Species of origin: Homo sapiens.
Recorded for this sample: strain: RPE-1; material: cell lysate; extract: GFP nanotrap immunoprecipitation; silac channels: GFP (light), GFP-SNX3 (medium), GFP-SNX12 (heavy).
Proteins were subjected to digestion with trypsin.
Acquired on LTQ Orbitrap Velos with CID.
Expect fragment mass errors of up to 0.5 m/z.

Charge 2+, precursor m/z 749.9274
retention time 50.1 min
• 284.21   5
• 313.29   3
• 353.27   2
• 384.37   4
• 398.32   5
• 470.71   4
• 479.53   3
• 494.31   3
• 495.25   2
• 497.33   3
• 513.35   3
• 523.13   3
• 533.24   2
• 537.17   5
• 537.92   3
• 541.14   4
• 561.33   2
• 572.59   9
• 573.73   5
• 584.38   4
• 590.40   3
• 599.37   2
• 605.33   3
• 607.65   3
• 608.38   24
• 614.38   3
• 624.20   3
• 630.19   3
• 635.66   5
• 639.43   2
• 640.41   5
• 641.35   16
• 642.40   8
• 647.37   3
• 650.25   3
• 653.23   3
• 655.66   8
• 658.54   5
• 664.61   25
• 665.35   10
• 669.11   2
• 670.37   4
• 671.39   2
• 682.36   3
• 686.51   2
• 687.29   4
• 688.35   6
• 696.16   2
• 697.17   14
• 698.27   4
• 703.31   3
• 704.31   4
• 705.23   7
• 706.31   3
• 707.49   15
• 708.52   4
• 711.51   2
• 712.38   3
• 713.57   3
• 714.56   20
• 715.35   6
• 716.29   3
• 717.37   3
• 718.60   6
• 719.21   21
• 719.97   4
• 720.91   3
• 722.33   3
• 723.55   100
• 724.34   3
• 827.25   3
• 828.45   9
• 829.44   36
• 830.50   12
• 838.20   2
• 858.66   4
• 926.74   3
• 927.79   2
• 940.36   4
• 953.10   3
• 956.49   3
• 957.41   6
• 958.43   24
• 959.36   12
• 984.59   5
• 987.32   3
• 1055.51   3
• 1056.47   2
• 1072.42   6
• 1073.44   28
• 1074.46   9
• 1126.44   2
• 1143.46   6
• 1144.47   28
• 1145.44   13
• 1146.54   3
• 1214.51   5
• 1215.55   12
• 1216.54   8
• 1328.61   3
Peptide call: GILAADESTGSIAK(+4)R(+6)
Est. probability: 0.99
Modified residues: a SILAC label on K14 and a heavy SILAC label on R15; Share of listed intensity explained: 39%; Cleavages seen: 10 of 14; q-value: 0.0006; Protein: Fructose-bisphosphate aldolase A (ALDOA, P04075); Precursor neutral mass: 1497.840 Da; Residues the ladder does not order: G1-I2, S8-T9, I12-A13, K14-R15
Fragment matches: 284.21 -> b3; 313.29 -> y2; 497.33 -> y4; 523.13 -> b6-H2O; 541.14 -> b6; 572.59 -> y11 2+; 584.38 -> y5; 608.38 -> y12 2+; 641.35 -> y6; 642.40 -> y6 13C; 665.35 -> y13 2+; 670.37 -> b7; 671.39 -> b7 13C; 829.44 -> y8; 830.50 -> y8 13C; 958.43 -> y9; 959.36 -> y9 13C; 1055.51 -> y10-H2O; 1073.44 -> y10; 1074.46 -> y10 13C; 1144.47 -> y11; 1145.44 -> y11 13C; 1215.55 -> y12; 1216.54 -> y12 13C; 1328.61 -> y13